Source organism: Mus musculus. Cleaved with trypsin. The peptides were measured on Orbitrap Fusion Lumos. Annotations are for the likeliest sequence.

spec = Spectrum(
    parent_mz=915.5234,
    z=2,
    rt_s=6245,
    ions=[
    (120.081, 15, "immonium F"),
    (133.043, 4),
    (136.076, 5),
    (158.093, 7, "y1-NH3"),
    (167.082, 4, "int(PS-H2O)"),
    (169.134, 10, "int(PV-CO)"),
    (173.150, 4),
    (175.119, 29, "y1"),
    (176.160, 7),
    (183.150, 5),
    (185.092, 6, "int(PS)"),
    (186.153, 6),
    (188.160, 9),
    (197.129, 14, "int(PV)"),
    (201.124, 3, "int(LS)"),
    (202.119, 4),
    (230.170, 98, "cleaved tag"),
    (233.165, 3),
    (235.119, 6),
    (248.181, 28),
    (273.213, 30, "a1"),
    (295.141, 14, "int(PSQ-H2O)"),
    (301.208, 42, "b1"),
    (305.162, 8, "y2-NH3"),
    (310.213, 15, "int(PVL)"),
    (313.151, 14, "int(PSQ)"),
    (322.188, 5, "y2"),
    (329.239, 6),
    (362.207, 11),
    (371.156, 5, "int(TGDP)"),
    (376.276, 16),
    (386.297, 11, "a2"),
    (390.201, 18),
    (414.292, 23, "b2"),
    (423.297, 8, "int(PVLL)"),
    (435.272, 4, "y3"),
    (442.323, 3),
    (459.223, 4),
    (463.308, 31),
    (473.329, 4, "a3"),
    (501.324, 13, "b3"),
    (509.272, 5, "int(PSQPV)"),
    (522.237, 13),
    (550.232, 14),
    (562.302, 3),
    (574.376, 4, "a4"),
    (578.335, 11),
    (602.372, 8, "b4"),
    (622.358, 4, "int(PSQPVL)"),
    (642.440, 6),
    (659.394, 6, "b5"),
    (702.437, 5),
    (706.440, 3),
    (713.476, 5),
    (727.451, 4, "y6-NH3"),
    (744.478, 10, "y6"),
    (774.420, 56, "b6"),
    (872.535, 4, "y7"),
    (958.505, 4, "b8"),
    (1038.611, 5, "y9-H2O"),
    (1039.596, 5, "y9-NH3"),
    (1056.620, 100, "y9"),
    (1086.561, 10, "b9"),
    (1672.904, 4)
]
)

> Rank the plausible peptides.
[+229.1629]-ALSTGDPSQPVLLFR - confident